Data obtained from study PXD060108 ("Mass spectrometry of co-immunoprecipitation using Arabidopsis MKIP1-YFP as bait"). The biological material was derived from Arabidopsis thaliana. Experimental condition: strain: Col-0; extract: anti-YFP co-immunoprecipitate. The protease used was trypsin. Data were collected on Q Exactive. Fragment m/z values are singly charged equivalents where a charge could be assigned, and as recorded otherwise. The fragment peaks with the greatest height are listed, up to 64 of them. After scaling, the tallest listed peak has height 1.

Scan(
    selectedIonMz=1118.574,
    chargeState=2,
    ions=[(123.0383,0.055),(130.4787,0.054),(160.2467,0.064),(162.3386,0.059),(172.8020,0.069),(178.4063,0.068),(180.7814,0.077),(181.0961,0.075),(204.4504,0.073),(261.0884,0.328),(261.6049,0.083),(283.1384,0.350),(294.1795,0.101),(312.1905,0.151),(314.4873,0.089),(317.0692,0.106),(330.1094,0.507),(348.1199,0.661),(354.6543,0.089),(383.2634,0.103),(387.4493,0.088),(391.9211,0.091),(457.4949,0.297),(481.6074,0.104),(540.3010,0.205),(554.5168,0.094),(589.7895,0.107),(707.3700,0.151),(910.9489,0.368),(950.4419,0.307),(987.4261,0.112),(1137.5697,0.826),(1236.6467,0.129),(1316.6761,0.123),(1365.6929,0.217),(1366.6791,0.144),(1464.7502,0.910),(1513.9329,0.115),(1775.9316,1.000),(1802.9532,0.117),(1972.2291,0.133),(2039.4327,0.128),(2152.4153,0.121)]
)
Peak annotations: 1137.57 y10, 1236.65 y11, 1365.69 y12, 1464.75 y13, 1775.93 y16, 261.09 b2, 348.12 b3, 330.11 b3-H2O, 294.18 int(IPT-H2O), 312.19 int(IPT), 540.30 int(PTIVE)
Candidate: MESIPTIVEVSSPNTYDLLK (90%)
Modified residues: none
Elemental formula: C99H162N22O34S
Bonds covered: 7 of 19
Order not shown by the fragments: M1-E2, P5-I7, S11-K20